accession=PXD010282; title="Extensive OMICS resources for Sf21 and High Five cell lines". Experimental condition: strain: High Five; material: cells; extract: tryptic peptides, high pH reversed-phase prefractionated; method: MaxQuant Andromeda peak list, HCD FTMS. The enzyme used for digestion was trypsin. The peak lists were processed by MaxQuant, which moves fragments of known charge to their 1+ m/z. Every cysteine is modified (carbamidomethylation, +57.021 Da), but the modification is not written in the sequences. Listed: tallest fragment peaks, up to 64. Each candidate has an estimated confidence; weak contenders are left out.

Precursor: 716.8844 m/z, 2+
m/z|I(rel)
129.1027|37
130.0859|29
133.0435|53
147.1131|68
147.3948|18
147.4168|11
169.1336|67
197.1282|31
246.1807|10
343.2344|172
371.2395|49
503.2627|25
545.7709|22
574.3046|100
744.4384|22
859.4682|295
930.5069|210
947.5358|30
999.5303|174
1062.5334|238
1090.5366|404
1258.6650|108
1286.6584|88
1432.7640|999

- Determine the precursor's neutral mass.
  The expression (m/z − 1.00728) × 2 evaluates to 1431.754 Da.

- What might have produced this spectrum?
  ITRPYLDACPVK
Confidence: 99%
Could also be: none found

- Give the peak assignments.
  147.1131 is y1+, 246.1807 is y2+, 343.2344 is y3+, 503.2627 is y4+, 574.3046 is y5+, 1062.5334 is y9+, 371.2395 is b3+, 744.4384 is b6+, 859.4682 is b7+, 930.5069 is b8+, 1090.5366 is b9+, 545.7709 is b9++, 1286.6584 is b11+, 129.1027 is y1-H2O+, 130.0859 is y1-NH3+, 197.1282 is b2-H2O+, 1258.6650 is a11+, 1432.7640 is prec+, 133.0435 is imm. C(cam)

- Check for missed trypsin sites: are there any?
  None.

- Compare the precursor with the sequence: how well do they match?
  A theoretical m/z of 716.8845 puts the error at -0.1 ppm.

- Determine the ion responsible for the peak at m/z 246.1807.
  The annotation at m/z 246.1807 is y2+, which stands for the last 2 residues (VK), charge 1+.